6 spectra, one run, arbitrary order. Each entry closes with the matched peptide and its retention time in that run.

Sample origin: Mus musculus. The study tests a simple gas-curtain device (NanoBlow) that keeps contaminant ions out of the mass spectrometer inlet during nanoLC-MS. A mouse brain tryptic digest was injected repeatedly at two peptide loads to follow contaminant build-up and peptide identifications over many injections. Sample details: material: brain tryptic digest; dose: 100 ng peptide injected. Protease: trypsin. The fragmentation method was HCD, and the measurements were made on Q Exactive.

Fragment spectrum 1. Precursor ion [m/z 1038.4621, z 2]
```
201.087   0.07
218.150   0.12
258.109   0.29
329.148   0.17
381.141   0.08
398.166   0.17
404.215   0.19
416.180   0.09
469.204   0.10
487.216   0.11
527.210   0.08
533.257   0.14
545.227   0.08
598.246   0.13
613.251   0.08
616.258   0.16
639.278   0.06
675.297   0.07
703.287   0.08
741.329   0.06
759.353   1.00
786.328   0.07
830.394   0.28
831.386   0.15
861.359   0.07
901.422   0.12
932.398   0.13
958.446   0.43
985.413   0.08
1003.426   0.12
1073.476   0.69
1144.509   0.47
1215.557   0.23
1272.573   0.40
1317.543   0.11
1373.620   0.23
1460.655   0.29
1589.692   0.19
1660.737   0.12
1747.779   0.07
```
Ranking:
1) AGEASAESTGAADGAAPEEGEAK | 0.99
Fragment annotation:
ion	m/z
y2 +AK	218.150
y4 +GE	404.215
y5 +E	533.257
y7 +PE	759.353
y8 +A	830.394
y9 +A	901.422
y10 +G	958.446
y11 +D	1073.476
y12 +A	1144.509
y13 +A	1215.557
y14 +G	1272.573
y15 +T	1373.620
y16 +S	1460.655
y17 +E	1589.692
y18 +A	1660.737
y19 +S	1747.779
b3 +AGE	258.109
b4 +A	329.148
b5 +S	416.180
b6 +A	487.216
b7 +E	616.258
b8 +S	703.287
b10 +TG	861.359
b11 +A	932.398
b12 +A	1003.426
b16	1317.543
b5-H2O	398.166
b6-H2O	469.204
b7-H2O	598.246
b9-H2O	786.328
b12-H2O	985.413
a8	675.297
internal EA	201.087
internal PEEGEA	613.251
tR = 23.7 min

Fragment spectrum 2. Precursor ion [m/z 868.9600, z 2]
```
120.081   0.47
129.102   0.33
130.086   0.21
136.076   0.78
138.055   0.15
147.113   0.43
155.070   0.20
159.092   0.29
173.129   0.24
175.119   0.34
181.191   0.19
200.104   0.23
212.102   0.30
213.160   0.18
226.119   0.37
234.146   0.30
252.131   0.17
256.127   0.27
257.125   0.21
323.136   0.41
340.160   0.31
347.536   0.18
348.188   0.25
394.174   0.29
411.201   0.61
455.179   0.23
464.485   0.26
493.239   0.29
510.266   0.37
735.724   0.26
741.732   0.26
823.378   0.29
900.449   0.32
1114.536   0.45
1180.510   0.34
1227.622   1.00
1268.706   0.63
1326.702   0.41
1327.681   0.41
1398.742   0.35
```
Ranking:
1) NPQAVLDVLEFYNSK | 0.90
Fragment annotation:
ion	m/z
y1 +K	147.113
y2 +S	234.146
y3 +N	348.188
y7	900.449
y9 +DV	1114.536
y10 +L	1227.622
y11 +V	1326.702
b2 +NP	212.102
b3 +Q	340.160
b4 +A	411.201
b5 +V	510.266
y1-H2O	129.102
y1-NH3	130.086
b3-NH3	323.136
b4-NH3	394.174
b5-NH3	493.239
internal QA	200.104
internal VL	213.160
internal PQ	226.119
imm F	120.081
imm Y	136.076
tR = 92.9 min

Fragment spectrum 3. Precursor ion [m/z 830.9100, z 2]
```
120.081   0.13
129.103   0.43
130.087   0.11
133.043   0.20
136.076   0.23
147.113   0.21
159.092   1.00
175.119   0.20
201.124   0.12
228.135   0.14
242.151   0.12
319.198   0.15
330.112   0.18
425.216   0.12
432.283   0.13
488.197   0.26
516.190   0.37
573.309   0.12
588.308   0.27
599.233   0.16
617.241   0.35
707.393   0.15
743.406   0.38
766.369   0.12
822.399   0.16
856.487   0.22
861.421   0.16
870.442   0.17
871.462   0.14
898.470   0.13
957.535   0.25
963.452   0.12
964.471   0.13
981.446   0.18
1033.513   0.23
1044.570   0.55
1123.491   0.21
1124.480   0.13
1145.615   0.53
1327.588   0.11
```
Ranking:
1) [-17.0265]-QSMWTSTISSHLATK | 0.99
Fragment annotation:
ion	m/z
y1 +K	147.113
y3 +AT	319.198
y4 +L	432.283
y7 +SSH	743.406
y8 +I	856.487
y9 +T	957.535
y10 +S	1044.570
y11 +T	1145.615
y11++	573.309
b3 +[-17.0265]-QSM	330.112
b4 +W	516.190
b5 +T	617.241
y1-H2O	129.103
y1-NH3	130.087
b5-H2O	599.233
a4	488.197
precursor-NH3++	822.399
internal IS	201.124
internal ISSH	425.216
imm W	159.092
tR = 71.4 min

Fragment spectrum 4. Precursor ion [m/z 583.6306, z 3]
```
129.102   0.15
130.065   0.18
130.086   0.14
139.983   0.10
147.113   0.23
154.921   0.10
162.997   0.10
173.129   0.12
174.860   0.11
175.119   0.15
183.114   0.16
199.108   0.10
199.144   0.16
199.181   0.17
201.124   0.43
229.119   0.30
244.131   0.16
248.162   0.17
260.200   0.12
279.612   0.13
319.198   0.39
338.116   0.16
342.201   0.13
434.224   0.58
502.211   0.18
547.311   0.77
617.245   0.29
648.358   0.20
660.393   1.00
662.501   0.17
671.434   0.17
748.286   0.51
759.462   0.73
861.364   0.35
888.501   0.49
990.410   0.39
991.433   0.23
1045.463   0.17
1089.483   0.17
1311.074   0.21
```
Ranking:
1) DKEEDMLEVLLDATK | 0.99
Fragment annotation:
ion	m/z
y1 +K	147.113
y2 +T	248.162
y3 +A	319.198
y4 +D	434.224
y5 +L	547.311
y6 +L	660.393
y7 +V	759.462
y8 +E	888.501
b2 +DK	244.131
b4 +EE	502.211
b5 +D	617.245
b6 +M	748.286
b7 +L	861.364
b8 +E	990.410
b9 +V	1089.483
y1-H2O	129.102
y1-NH3	130.086
internal EV-CO	201.124
internal EV	229.119
internal LEV	342.201
tR = 98.3 min

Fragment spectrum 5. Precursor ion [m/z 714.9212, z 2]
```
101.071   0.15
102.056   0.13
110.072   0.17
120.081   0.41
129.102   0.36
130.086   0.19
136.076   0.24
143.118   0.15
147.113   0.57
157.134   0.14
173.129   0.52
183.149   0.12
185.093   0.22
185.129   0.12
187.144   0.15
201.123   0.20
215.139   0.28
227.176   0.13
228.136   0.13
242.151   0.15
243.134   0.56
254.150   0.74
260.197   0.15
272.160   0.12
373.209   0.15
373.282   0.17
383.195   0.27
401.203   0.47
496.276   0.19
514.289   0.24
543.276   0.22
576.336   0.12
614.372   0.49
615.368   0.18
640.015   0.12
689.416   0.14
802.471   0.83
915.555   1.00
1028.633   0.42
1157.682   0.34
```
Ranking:
1) GTIEILSDVQLIK | 0.99
Fragment annotation:
ion	m/z
y1 +K	147.113
y2 +I	260.197
y3 +L	373.282
y7	802.471
y8 +L	915.555
y9 +I	1028.633
y10 +E	1157.682
b3 +GTI	272.160
b4 +E	401.203
b5 +I	514.289
y1-H2O	129.102
y1-NH3	130.086
b3-H2O	254.150
b4-H2O	383.195
b5-H2O	496.276
a4	373.209
internal LS-CO	173.129
internal TI-CO	187.144
internal LS	201.123
internal TI	215.139
internal IL	227.176
internal VQ	228.136
internal QL	242.151
internal IE	243.134
imm Q	101.071
imm E	102.056
tR = 89.2 min

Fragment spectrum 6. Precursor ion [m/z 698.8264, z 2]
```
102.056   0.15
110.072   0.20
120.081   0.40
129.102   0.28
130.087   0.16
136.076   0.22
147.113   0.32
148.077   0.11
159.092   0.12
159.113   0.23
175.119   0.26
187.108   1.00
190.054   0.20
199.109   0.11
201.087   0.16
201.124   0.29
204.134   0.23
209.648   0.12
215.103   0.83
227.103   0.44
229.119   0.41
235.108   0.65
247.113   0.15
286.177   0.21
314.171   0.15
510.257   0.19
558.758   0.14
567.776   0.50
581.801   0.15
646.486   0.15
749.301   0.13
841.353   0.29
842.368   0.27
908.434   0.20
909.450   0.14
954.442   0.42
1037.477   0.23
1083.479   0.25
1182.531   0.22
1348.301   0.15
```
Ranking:
1) DVVELTDDTFDK | 0.99
Fragment annotation:
ion	m/z
y1 +K	147.113
y4 +TFD	510.257
y7 +TDD	841.353
y8 +L	954.442
y9 +E	1083.479
y10 +V	1182.531
b2 +DV	215.103
b3 +V	314.171
y1-H2O	129.102
y1-NH3	130.087
a2	187.108
a3	286.177
internal VE-CO	201.124
internal VE	229.119
imm E	102.056
imm F	120.081
tR = 61.5 min